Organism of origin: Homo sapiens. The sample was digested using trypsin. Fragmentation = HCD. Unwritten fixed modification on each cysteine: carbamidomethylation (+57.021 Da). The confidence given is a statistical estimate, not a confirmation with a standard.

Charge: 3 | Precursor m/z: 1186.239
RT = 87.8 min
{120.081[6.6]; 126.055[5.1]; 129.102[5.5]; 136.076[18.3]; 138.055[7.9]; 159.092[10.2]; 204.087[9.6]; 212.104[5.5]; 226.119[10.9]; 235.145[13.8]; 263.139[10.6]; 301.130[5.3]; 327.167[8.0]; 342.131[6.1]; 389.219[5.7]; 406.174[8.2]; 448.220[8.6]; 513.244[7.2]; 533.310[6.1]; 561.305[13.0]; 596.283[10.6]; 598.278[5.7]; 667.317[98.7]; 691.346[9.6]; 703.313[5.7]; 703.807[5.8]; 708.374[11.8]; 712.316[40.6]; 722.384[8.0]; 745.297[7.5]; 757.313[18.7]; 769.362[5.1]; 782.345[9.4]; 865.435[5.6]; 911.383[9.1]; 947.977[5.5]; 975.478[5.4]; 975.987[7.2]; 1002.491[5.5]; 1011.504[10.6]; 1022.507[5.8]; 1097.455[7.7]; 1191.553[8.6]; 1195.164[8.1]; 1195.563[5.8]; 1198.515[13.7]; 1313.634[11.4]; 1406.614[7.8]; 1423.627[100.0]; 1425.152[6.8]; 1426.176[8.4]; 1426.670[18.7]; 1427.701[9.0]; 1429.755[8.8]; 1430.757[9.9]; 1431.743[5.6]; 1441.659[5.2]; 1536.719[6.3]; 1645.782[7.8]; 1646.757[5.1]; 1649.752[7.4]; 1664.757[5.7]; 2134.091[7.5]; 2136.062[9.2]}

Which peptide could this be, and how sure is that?
1. YVANLFPYKGYIWNYGAIPQTWEDPGHNDK 99%

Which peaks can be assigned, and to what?
y4 = 513.24; y6 +PG = 667.32; y7 +D = 782.35; y8 +E = 911.38; y9 +W = 1097.46; y10 +T = 1198.52; y12 +PQ = 1423.63; y12^2 = 712.32; y13 +I = 1536.72; y15 +GA = 1664.76; b2 +YV = 263.14; b4 +AN = 448.22; b5 +L = 561.31; b6 +F = 708.37; b12 = 1429.76; b14^2 +WN = 865.44; b16^2 +YG = 975.48; b18 +AI = 2134.09; y1-H2O = 129.10; y12-NH3 = 1406.61; y12-H2O^2 = 703.31; y12-NH3^2 = 703.81; y15-H2O = 1646.76; b6-NH3 = 691.35; b17-NH3^2 = 1002.49; a2 = 235.15; a5 = 533.31; int(PQ) = 226.12; int(WN) = 301.13; int(PQT) = 327.17; int(EDP) = 342.13; int(PYK) = 389.22; int(NYGA) = 406.17; int(PYKGYI) = 722.38; int(PQTWED) = 757.31; imm. F = 120.08; imm. Y = 136.08; imm. W = 159.09; b16^2 13C = 975.99; b12 13C = 1430.76

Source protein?
Inorganic pyrophosphatase (PPA1, Q15181), residues 80 to 109.